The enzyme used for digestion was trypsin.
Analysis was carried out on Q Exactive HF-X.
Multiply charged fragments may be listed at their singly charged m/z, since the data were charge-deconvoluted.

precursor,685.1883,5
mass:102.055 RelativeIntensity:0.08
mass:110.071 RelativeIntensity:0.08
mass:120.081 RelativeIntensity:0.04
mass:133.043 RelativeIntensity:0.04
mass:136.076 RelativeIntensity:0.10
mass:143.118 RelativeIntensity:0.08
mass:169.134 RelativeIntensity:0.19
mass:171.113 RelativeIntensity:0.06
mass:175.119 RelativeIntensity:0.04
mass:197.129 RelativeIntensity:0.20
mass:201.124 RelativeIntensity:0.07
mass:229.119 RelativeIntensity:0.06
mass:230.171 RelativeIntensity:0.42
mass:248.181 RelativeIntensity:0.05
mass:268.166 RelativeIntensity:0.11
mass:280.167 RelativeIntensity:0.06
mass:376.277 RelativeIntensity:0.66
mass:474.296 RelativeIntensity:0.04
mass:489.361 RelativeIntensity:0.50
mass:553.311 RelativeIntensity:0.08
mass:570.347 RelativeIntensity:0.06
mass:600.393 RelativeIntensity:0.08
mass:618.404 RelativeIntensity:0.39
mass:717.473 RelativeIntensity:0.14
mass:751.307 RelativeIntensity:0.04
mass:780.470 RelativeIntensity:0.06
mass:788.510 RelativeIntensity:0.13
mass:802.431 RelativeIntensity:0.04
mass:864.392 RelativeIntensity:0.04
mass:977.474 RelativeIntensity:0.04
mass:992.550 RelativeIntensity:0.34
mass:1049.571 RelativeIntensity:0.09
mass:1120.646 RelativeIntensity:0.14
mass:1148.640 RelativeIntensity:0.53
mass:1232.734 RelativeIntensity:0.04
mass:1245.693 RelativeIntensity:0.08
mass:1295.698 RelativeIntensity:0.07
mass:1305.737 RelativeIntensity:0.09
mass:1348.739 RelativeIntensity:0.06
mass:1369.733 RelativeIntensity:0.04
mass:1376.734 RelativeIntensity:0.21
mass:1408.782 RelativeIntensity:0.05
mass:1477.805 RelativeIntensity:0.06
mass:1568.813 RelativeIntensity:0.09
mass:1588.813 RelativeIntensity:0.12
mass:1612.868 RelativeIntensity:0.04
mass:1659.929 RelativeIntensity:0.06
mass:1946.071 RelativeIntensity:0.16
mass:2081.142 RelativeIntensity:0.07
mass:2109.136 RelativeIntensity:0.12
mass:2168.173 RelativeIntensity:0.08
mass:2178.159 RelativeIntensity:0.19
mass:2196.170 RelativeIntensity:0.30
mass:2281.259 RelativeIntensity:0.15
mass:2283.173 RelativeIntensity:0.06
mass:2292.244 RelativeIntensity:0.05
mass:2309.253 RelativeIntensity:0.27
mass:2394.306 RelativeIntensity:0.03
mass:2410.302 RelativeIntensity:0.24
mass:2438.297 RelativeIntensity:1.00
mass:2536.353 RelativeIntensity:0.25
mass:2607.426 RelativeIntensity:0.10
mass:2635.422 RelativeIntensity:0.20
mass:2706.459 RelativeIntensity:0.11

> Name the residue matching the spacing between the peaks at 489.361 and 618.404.
Observed difference: 129.043. Matching residue: glutamate (E). Residue mass: 129.043.

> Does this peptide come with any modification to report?
Affirmative: a TMT 6/10/11-plex tag on the N-terminus, a TMT 6/10/11-plex tag on K14 and a TMT 6/10/11-plex tag on K25.

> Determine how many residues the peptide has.
The peptide has 25 residues.

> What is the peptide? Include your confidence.
(+229.16)-SHLGRPDGVPMPDK(+229.16)YSLEPVAVELK(+229.16) (0.99)

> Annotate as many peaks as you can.
* 102.06 = immonium E
* 110.07 = immonium H
* 136.08 = immonium Y
* 143.12 = int. LG-CO
* 169.13 = int. VP-CO
* 171.11 = int. LG
* 197.13 = int. VP
* 201.12 = int. SL
* 229.12 = int. VE
* 230.17 = intact tag
* 268.17 = int. PVA
* 376.28 = y1
* 489.36 = y2
* 570.35 = int. PDK(+229.16)
* 600.39 = y3-H2O
* 618.40 = y3
* 717.47 = y4
* 780.47 = b5
* 788.51 = y5
* 992.55 = b7
* 1049.57 = b8
* 1120.65 = a9
* 1148.64 = b9
* 1245.69 = b10
* 1348.74 = a11
* 1376.73 = b11
* 1588.81 = b13
* 1946.07 = b14
* 2081.14 = a15
* 2109.14 = b15
* 2168.17 = a16
* 2178.16 = b16-H2O
* 2196.17 = b16
* 2281.26 = a17
* 2292.24 = b17-NH3
* 2309.25 = b17
* 2410.30 = a18
* 2438.30 = b18

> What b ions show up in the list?
b5, b7, b8, b9, b10, b11, b13, b14, b15, b16, b17 and b18.

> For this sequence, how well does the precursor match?
The deviation from the calculated m/z of 685.1882 is +0.1 ppm.

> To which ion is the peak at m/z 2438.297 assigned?
m/z 2438.297: b18, the first 18 residues (SHLGRPDGVPMPDKYSLE), charge 1+.